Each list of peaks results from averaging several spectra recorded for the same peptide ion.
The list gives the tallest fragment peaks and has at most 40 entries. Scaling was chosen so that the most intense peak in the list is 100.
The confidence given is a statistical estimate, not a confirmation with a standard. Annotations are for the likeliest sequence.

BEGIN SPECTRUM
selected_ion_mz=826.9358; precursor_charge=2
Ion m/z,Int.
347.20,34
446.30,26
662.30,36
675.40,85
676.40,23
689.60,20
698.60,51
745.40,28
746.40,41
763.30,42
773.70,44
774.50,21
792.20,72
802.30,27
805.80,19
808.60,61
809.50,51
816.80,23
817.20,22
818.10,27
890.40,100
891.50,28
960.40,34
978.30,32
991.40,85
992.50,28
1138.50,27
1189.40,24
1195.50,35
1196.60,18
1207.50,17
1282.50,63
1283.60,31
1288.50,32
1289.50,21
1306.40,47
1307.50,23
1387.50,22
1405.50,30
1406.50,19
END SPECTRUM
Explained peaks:
| m/z | ion |
|---|---|
| 347.20 | y3 +VTK |
| 446.30 | y4 +V |
| 675.40 | y7 +GTA |
| 746.40 | y8 +A |
| 890.40 | y10 +GS |
| 991.40 | y11 +T |
| 1138.50 | y12 +F |
| 1195.50 | y13 +G |
| 1282.50 | y14 +S |
| 698.60 | y15^2+ +I |
| 662.30 | b6 |
| 763.30 | b7 +T |
| 978.30 | b10 +GSA |
| 1207.50 | b13 +GTA |
| 1306.40 | b14 +V |
| 1405.50 | b15 +V |
| 745.40 | b7-H2O |
| 802.30 | b8-H2O |
| 960.40 | b10-H2O |
| 1189.40 | b13-H2O |
| 1288.50 | b14-H2O |
| 1387.50 | b15-H2O |
| 818.10 | p-H2O^2+ |
| 676.40 | y7 13C |
| 891.50 | y10 13C |
| 992.50 | y11 13C |
| 1196.60 | y13 13C |
| 1283.60 | y14 13C |
| 1289.50 | b14-H2O 13C |
| 1307.50 | b14 13C |
| 1406.50 | b15 13C |
Best match: AWISGFTGSAGTAVVTK [99%]
Chemical formula: C75H117N19O23 | Monoisotopic mass: 1651.8570 Da | Protein match: Xaa-Pro aminopeptidase 2 (Xpnpep2, Q99MA2) | Protein positions: 90-106 | Species: Rattus norvegicus | Order taken from the database: A1-W2, G8-S9, G11-A13, T16-K17

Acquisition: Organism(s): Rattus norvegicus. The fragmentation method was CID. Expect fragment mass errors of up to 0.5 m/z.